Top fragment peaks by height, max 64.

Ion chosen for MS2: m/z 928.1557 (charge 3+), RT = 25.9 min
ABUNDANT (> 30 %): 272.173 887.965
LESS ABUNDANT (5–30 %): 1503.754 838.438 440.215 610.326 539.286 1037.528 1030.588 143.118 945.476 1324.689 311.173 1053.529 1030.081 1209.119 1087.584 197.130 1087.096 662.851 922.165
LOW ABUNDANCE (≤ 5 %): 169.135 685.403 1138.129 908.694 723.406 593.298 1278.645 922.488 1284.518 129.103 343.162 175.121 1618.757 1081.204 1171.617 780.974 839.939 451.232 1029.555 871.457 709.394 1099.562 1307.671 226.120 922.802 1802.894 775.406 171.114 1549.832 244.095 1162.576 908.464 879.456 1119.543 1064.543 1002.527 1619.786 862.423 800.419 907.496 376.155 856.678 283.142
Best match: AVPVNEVALDPGAGPAPQADLDAKVDPR
Reliability: good, 90%
Also possible: n/a
Mods: none
Calculated mass: 2781.4297 Da
Mass error: +5.6 ppm
Bond coverage: 10 of 27
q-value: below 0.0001
From protein: UPF0251 protein DEACI_1024 (DEACI_1024, A0A8S0WWQ1)
Protein's organism: Acididesulfobacillus acetoxydans
Observed mass: 2781.445 Da
Assignments:
272.173 y2
887.965 y18^2
440.215 internal PVNE
610.326 b6
539.286 internal PVNEV
1037.528 y21^2
143.118 a2
945.476 y19^2
1324.689 y12
311.173 internal PVN
1087.584 b11-H2O
197.130 internal VP
662.851 y12^2
922.165 parent-H2O^3
169.135 internal VP-CO
685.403 y6
593.298 b6-NH3
922.488 parent-NH3^3
343.162 internal VNE
175.121 y1
451.232 internal PGAGPA
871.457 y26^3
709.394 b7
1307.671 y12-NH3
226.120 internal PQ
775.406 y15^2
171.114 b2
244.095 internal NE
879.456 y18-NH3^2
283.142 internal PGAG

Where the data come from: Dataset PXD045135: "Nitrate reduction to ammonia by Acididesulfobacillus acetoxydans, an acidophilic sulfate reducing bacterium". In terms of species, the sample is from Acididesulfobacillus acetoxydans. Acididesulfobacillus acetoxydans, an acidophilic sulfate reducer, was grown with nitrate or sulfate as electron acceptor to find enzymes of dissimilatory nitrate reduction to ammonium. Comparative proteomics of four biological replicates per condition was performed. Sample conditions: strain: DSM 29876; material: cells; medium: anoxic basal medium with glycerol and yeast extract; time: mid-exponential phase; treatment: sulfate as electron acceptor (20 mM sulfate). For digestion, trypsin was used. Recorded with HCD fragmentation (instrument: Orbitrap Exploris 480).